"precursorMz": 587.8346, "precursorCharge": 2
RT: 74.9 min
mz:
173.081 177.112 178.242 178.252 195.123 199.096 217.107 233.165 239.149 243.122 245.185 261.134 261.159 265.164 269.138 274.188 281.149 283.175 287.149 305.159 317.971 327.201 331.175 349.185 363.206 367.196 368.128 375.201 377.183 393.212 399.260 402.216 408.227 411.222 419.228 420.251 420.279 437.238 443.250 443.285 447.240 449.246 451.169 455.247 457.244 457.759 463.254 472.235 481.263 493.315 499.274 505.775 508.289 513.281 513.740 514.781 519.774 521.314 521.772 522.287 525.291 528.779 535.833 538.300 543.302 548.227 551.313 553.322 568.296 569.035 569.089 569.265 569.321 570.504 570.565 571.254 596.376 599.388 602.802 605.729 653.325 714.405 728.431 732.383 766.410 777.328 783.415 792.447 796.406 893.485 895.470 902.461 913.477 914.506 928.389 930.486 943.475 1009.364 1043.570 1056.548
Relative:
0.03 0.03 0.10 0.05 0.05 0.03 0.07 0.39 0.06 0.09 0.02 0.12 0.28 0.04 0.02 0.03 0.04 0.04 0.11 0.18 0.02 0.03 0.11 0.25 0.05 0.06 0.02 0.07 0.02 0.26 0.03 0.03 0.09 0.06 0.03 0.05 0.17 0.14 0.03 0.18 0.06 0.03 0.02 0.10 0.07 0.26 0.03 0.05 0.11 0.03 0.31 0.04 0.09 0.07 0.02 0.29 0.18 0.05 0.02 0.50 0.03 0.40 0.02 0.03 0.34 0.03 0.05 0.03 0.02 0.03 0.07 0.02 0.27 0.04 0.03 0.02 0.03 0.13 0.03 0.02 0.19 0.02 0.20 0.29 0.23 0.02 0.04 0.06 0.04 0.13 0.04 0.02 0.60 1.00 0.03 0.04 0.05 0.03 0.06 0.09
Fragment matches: {"y2": 245.185, "y4": 443.285, "y5": 599.388, "y6": 728.431, "y7": 914.506, "y7 2+": 457.759, "b2": 261.159, "b3": 447.240, "b5": 732.383, "b7": 930.486, "b8": 1043.570, "b8 2+": 522.287, "y7-NH3 2+": 449.246, "b8-H2O 2+": 513.281, "a2": 233.165}
Likeliest peptide: FLWERPTLL
How sure: 99%
PTMs: none
Formula: C58H87N13O13
Error: +0.0 ppm
Bonds covered: 6 of 8
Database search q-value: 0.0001
Neutral mass: 1173.655 Da
Likely also present: FLFLDRTYV/2 at m/z 587.32, with y2 281.149, b3 408.227, b4 521.314, y4 538.300, y5 653.325, y6 766.410, b7 893.485, y7 913.477, b8 1056.548

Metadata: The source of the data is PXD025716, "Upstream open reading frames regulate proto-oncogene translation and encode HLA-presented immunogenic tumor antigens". Organism of origin: Homo sapiens. Recorded for this sample: material: CD34-enriched hematopoietic progenitor cells from mobilized blood; clinical group: benign (no hematological malignancy); extract: HLA class I peptides (W6/32 immunoaffinity); method: nano-LC-MS/MS, Orbitrap Fusion Lumos, CID, positive. The peptides went into the measurement without being digested by a protease. Note that fragmentation was by CID.